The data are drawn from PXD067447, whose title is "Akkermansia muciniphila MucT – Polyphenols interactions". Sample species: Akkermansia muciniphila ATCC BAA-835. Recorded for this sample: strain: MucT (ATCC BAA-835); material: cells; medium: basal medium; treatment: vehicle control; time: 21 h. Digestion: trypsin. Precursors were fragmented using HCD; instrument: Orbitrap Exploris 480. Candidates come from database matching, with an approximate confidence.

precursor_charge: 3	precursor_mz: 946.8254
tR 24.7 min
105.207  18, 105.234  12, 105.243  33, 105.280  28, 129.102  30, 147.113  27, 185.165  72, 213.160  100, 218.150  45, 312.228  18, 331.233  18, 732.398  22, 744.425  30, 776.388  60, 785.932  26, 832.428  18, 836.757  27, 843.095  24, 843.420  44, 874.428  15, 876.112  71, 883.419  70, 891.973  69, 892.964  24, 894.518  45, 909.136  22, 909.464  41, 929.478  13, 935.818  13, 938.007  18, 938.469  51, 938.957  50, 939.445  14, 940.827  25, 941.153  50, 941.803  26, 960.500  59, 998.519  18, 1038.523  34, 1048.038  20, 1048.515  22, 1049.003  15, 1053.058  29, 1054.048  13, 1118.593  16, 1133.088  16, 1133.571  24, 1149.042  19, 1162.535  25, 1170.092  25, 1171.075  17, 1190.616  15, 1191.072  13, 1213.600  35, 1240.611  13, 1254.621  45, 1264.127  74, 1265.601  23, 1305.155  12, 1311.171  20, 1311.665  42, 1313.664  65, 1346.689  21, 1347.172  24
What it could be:
1) IVVTSCMGKHPDRKQAVEDAVNEIAK - 99%
Protein: Large ribosomal subunit protein uL5 (rplE, B2UQM3)
Taxon: Akkermansia muciniphila
Precursor neutral mass: 2837.454 Da
Order not shown by the fragments: C6-M7, G8-K9, P11-D12, R13-D19, A20-V21, N22-E23
What each peak is:
129.102 y_1-18
147.113 y_1
185.165 a_2
213.160 b_2
218.150 y_2
312.228 b_3
331.233 y_3
744.425 y_7
785.932 y_14^2
832.428 b_15-17^2
876.112 y_24^3
891.973 y_16^2
909.136 y_25^3
909.464 y_25^3 13C
940.827 parent-18^3
941.153 parent-17^3
960.500 y_17^2
1038.523 b_10-18
1053.058 y_19^2
1133.088 b_21^2
1170.092 y_21^2
1213.600 y_22^2
1254.621 b_23^2
1264.127 y_23^2
1305.155 y_24-17^2
1311.171 b_24^2
1311.665 b_24^2 13C
1313.664 y_24^2
1346.689 b_25^2